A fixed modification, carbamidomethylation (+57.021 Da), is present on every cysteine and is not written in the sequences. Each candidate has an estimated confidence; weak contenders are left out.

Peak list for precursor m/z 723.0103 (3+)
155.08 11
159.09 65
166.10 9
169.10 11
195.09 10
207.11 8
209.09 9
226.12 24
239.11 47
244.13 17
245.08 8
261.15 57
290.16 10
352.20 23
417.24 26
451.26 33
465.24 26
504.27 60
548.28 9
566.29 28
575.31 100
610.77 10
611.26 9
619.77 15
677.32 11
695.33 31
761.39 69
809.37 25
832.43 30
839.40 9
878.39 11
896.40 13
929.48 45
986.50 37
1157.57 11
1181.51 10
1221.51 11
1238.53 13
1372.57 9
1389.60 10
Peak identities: y2 +NK at 261.15, y4 +GV at 417.24, y5 +S at 504.27, y6 +A at 575.31, y7 +W at 761.39, y8 +A at 832.43, y9 +P at 929.48, y9^2 at 465.24, y10 +G at 986.50, y12 +GN at 1157.57, b2 +HT at 239.11, b3 +I at 352.20, b4 +V at 451.26, b5 +D at 566.29, b6 +E at 695.33, b7 +N at 809.37, b8 +S at 896.40, b11 +NGN at 1181.51, b12 +G at 1238.53, b12^2 at 619.77, y2-NH3 at 244.13, b5-H2O at 548.28, b6-H2O at 677.32, b8-H2O at 878.39, b12-NH3 at 1221.51, b12-H2O^2 at 610.77, b12-NH3^2 at 611.26, b14-NH3 at 1389.60, internal-GP at 155.08, internal-PA at 169.10, internal-GPA at 226.12, internal-DE at 245.08, imm W at 159.09
Potential peptides:
#1 HTIVDENSNGNGPAWASGVNK (prob. 0.99)
Chemical formula: C91H139N29O33; Monoisotopic mass: 2166.0090 Da; Mass error: +0.0 ppm; Cleavages seen: 16 of 20; Neutral mass: 2166.009 Da

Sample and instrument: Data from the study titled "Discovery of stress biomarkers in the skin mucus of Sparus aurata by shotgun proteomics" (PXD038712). The sample comes from Sparus aurata. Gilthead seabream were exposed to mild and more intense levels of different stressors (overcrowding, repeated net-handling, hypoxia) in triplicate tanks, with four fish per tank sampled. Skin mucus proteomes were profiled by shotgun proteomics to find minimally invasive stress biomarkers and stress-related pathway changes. Sample details: material: skin mucus; treatment: repeated net-handling. The protein sample was treated with trypsin for digestion. Analysis was carried out on Q Exactive.